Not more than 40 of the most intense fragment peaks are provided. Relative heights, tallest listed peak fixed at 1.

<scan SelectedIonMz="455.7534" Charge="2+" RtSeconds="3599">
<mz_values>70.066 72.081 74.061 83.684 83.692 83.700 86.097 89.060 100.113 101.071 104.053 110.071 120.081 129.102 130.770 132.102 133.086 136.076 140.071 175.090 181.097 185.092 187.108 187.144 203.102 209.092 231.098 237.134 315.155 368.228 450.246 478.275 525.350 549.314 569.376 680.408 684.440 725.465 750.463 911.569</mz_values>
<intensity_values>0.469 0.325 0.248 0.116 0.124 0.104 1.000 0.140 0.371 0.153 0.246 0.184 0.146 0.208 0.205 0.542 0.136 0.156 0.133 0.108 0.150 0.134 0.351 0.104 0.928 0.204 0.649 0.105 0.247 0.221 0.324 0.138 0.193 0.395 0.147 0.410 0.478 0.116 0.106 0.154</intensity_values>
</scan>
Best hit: TEAGALHVL
Certainty: 90%
Other possibilities: none in contention
Cleavages seen: 3 of 8
Source protein: Tyrosine-protein kinase JAK3 (JAK3, P52333)
Location: 21-29
Protein's organism: Homo sapiens
Observed mass: 909.492 Da
Residues the ladder does not order: T1-E2, A3-L6, H7-V8
Fragment assignments: 132.10 y1, 368.23 y3, 680.41 y7, 231.10 b2, 74.06 a1, 203.10 a2, 237.13 int HV, 72.08 imm(V), 86.10 imm(L/I), 110.07 imm(H)

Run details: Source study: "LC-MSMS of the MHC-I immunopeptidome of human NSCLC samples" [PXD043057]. organism=Homo sapiens. The sample: material: lung tumor tissue; clinical group: non-small cell lung carcinoma; extract: MHC class I immunoprecipitation (W6/32), eluted peptides. Protease digestion: not performed. The spectra were recorded on orbitrap.